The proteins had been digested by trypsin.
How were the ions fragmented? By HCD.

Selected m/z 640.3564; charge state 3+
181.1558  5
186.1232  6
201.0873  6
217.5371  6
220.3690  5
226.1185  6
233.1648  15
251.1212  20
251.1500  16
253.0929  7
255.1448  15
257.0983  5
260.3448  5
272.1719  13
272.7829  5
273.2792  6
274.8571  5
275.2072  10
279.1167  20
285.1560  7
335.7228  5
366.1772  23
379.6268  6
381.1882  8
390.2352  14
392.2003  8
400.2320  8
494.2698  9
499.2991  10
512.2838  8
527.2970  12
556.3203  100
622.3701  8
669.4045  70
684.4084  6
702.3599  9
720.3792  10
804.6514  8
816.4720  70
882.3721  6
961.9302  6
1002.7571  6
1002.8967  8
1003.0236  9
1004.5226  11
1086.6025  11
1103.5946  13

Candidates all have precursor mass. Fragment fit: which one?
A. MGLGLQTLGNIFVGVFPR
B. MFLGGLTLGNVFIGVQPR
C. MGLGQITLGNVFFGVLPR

B fits best.

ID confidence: confident
Fragment ions: y5 = 556.3203; y7 = 816.4720; y6 = 669.4045; b2 = 279.1167; a2 = 251.1212; y2-NH3 = 255.1448; b11 = 1103.5946; y2 = 272.1719; b10 = 1004.5226; y10 = 1086.6025; y4 = 499.2991; b7 = 720.3792; b7-H2O = 702.3599; b3 = 392.2003; y3 = 400.2320; internal-LGN = 285.1560; internal-QP = 226.1185